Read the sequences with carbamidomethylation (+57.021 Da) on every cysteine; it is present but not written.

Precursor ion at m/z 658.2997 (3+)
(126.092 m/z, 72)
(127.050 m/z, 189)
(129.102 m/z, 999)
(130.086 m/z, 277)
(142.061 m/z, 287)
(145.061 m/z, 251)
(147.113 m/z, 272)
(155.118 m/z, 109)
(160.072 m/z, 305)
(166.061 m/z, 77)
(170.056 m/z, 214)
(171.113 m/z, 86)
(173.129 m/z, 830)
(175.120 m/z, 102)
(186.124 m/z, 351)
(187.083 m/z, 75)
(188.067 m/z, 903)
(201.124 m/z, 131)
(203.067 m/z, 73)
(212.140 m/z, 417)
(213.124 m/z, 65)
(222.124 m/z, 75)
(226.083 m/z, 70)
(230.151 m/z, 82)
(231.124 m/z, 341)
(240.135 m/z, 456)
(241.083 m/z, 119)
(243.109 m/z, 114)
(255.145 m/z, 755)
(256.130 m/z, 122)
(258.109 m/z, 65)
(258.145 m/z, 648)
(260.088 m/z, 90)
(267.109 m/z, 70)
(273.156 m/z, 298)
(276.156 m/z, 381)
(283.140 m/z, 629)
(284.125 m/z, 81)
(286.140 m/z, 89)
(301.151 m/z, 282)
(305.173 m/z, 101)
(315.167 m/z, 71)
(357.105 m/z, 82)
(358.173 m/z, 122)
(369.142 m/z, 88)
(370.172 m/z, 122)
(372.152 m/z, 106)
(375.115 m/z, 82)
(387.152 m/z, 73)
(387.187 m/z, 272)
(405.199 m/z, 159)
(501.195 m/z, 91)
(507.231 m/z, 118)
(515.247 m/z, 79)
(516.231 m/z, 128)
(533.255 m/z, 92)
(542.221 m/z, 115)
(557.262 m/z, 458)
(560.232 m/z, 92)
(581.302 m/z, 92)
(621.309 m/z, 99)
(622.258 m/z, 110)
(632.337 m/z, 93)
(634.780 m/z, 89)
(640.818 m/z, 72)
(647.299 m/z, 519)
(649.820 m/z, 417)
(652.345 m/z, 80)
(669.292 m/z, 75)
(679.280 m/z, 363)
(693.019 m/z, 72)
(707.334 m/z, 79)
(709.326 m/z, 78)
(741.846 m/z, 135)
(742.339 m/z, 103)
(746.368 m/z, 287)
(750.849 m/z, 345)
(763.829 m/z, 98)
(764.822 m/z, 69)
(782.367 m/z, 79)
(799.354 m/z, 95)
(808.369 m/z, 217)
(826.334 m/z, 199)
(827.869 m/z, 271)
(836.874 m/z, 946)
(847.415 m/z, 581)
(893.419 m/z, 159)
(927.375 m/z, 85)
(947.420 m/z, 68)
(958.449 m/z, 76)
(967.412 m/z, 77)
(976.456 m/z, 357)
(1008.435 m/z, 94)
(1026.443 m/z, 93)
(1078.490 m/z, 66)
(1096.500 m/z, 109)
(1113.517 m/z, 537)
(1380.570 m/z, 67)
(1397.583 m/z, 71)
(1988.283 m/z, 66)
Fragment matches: y1 +K (147.113); y2 +E (276.156); y3 +E (405.199); y4 +Q (533.255); y5 +N (647.299); y6 +V (746.368); y7 +T (847.415); y8 +E (976.456); y9 +H (1113.517); y9 2+ (557.262); y10 2+ +K (621.309); y11 2+ +G (649.820); y12 2+ +D (707.334); y13 2+ +S (750.849); y14 2+ +D (808.369); y15 2+ +G (836.874); y16 2+ +L (893.419); b2 +[Carbamyl]-GS (188.067); b3 +L (301.151); b4 +G (358.173); b6 +DS (560.232); y1-H2O (129.102); y1-NH3 (130.086); y2-H2O (258.145); y3-H2O (387.187); y4-H2O (515.247); y4-NH3 (516.231); y8-H2O (958.449); y9-NH3 (1096.500); y11-H2O 2+ (640.818); y13-H2O 2+ (741.846); y13-NH3 2+ (742.339); y14-H2O 2+ (799.354); y15-H2O 2+ (827.869); b2-H2O (170.056); b3-H2O (283.140); b6-H2O (542.221); a2 (160.072); a3 (273.156); internal LG (171.113); internal SL-CO (173.129); internal GK (186.124); internal SL (201.124); internal DS (203.067); internal NQ (243.109); internal QE (258.109); internal GDS (260.088); internal HE (267.109); internal LGD (286.140); internal TVN (315.167); internal QEE-H2O (369.142); internal NQE (372.152); internal GDSD (375.115); internal QEE (387.152); internal NQEE (501.195)
Candidate sequences:
#1 [Carbamyl]-GSLGDSDGKHETVNQEEK | 99%
Elemental formula: C78H125N25O35
Theoretical neutral mass: 1971.8770 Da
Explained intensity: 70%
Source protein: Ephrin-B1 (EFNB1, P98172)
Precursor neutral mass: 1971.877 Da

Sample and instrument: The sample analysed here came from Homo sapiens. Proteins were subjected to digestion with trypsin. The data were collected using HCD fragmentation.